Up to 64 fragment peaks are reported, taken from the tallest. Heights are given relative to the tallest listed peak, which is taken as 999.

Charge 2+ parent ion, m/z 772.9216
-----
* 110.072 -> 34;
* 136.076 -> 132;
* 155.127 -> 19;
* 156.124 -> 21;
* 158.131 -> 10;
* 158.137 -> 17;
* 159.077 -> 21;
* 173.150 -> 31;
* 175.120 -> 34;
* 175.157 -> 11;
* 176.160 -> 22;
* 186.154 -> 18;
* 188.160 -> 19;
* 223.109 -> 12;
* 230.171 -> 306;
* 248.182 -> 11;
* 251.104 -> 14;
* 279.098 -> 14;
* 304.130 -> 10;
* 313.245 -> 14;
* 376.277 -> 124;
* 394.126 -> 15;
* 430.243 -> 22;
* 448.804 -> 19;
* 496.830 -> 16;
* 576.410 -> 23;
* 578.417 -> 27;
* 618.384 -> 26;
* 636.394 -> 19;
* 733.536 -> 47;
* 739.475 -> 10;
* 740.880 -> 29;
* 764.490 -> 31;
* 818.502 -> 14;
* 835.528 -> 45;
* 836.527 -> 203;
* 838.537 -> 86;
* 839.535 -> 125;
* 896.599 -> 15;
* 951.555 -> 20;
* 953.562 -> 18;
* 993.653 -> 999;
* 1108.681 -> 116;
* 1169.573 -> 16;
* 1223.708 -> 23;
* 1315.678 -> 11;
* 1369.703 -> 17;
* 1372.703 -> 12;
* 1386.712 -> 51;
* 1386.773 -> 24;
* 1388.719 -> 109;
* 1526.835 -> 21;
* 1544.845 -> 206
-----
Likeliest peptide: ASYDDPYK[TMT6plex]K[TMT6plex]
Estimated confidence: near certain, 99%
Other possibilities: n/a
Source protein: RNA-binding protein 14 (RBM14, Q96PK6); Residues: 586-594; Protein's organism: Homo sapiens; Order not shown by the fragments: A1-S2
Fragment matches: 136.076 (Y immonium) | 159.077 (b2) | 223.109 (int SY-CO) | 230.171 (intact tag) | 251.104 (int SY) | 279.098 (int YD) | 304.130 (b3-H2O) | 376.277 (y1) | 394.126 (int YDD) | 618.384 (int PYK[TMT6plex]) | 733.536 (y2) | 896.599 (y3) | 993.653 (y4) | 1108.681 (y5) | 1169.573 (b8) | 1223.708 (y6) | 1386.773 (y7) | 1544.845 (parent)

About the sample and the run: The sample was prepared from Homo sapiens. Experimental condition: strain: iPSC line with NKX2-1 GFP and SFTPC tdTomato reporters; material: iPSC-derived alveolar epithelial type 2 cells; genotype: doxycycline-inducible KRAS G12D in AAVS1; extract: whole proteome; tmt mix: doxycycline vs vehicle. Enzyme: trypsin. For these measurements the instrument was Q Exactive HF-X. These are deconvoluted peaks, so an ion of higher charge, the precursor included, can appear at its 1+ m/z.